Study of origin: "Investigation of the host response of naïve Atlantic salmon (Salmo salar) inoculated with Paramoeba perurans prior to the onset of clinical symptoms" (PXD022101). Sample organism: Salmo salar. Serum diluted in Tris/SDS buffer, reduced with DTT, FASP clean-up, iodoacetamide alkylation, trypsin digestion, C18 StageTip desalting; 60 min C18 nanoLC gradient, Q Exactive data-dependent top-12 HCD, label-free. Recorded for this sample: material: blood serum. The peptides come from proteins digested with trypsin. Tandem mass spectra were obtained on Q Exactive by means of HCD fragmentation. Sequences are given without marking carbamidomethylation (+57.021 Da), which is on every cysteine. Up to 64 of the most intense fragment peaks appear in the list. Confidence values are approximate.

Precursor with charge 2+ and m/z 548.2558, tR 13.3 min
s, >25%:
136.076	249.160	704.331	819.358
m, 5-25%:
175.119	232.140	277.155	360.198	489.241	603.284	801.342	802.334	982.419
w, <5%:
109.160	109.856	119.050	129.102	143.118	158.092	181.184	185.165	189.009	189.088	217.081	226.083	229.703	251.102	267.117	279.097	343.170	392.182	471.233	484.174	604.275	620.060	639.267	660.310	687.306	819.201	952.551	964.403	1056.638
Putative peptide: LYDTNEQGR, very high, 99%
PTMs: none; Chemical formula: C45H70N14O18; Calculated mass: 1094.4993 Da; Explained intensity: 91%; Cleavages seen: 8 of 8; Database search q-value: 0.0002; Protein's organism: Salmo salar; Precursor neutral mass: 1094.497 Da
Fragment assignments: 136.076 Y immonium; 158.092 y_1-NH3; 175.119 y_1; 189.088 int. DT-CO; 217.081 int. DT; 232.140 y_2; 249.160 a_2; 251.102 int. YD-CO; 277.155 b_2; 279.097 int. YD; 343.170 y_3-NH3; 360.198 y_3; 392.182 b_3; 471.233 y_4-H2O; 489.241 y_4; 603.284 y_5; 687.306 y_6-NH3; 704.331 y_6; 801.342 y_7-H2O; 802.334 y_7-NH3; 819.358 y_7; 964.403 y_8-H2O; 982.419 y_8